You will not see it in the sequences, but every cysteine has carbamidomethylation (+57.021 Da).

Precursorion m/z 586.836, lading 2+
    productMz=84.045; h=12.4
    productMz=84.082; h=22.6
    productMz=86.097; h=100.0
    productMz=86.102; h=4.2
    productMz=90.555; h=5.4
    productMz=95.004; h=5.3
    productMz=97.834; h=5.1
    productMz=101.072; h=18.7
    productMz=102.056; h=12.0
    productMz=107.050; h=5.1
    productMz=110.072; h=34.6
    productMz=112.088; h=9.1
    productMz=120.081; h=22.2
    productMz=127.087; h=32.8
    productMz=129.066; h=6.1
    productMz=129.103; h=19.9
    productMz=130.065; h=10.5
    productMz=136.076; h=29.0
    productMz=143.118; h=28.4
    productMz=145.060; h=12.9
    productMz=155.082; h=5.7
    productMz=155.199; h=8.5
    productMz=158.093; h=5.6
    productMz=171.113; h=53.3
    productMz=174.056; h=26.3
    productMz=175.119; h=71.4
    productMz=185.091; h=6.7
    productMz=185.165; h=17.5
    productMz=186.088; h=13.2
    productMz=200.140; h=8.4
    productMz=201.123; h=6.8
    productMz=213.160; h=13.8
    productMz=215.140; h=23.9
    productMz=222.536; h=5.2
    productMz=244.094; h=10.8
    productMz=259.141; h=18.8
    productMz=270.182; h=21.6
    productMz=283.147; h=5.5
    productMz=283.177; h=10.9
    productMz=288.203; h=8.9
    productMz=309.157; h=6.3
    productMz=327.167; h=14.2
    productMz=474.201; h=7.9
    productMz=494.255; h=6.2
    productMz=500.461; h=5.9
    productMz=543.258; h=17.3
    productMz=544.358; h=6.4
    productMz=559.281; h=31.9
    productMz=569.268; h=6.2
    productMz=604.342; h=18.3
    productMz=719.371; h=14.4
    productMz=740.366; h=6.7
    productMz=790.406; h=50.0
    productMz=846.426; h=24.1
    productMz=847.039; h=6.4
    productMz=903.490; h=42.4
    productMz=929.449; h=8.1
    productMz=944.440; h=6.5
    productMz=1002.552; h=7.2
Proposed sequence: VAVIADTSLQR, probability 0.99
Modified residues: none; Elemental formula: C50H89N15O17; Calculated mass: 1171.6561 Da; Backbone bonds with an ion: 6 of 10; Precursor neutral mass: 1171.657 Da; Order taken from the database: V1-A2, T7-Q10
Fragment matches:
y1: 175.119
y5: 604.342
y6: 719.371
y7: 790.406
y8: 903.490
y9: 1002.552
b2: 171.113
b3: 270.182
y1-NH3: 158.093
a2: 143.118
internal-VI-CO: 185.165
internal-SL: 201.123
internal-VI: 213.160
immonium Q-NH3: 84.045
immonium L/I: 86.097
immonium Q: 101.072
immonium R-NH3: 112.088

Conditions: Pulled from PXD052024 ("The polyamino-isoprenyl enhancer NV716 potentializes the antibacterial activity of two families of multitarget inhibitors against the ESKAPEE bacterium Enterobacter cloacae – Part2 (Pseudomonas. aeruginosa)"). Species sampled: Pseudomonas aeruginosa BWHPSA046. The sample: strain: PAO1; material: total cell lysate; extract: streptavidin enrichment of desthiobiotin-clicked proteins. Digested with trypsin. Source instrument: Q Exactive Plus. Fragments with a clear isotope pattern were recalculated as singly charged ions.